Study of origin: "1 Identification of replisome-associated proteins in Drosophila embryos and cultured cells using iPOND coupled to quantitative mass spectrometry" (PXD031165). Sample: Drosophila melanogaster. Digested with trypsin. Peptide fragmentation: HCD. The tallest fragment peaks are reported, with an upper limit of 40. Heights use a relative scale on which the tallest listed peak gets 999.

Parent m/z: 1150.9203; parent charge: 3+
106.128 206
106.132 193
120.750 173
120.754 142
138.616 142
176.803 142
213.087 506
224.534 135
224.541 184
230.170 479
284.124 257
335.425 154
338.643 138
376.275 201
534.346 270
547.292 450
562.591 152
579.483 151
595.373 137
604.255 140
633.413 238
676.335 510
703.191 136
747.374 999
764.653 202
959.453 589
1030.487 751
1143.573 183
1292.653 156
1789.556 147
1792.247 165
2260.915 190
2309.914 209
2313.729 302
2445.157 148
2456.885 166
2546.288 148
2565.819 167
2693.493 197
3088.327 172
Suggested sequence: [TMT6plex]-TTDEAPDALATATGSSIIDVGGEEASEVASK[TMT6plex]
Confidence: high, 90%
Mods: a TMT 6/10/11-plex tag on the N-terminus and a TMT 6/10/11-plex tag on K31
Precursor mass error: +2.5 ppm
Matched intensity: 55%
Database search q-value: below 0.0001
Residues the ladder does not order: T1-D3, P6-D7, A10-V20, G21-E27, A29-S30
What each peak is: 376.275 = y1+; 534.346 = y3+; 633.413 = y4+; 1292.653 = y11+; 547.292 = b3+; 676.335 = b4+; 747.374 = b5+; 959.453 = b7+; 1030.487 = b8+; 1143.573 = b9+; 213.087 = int(PD); 284.124 = int(APD); 230.170 = tag ion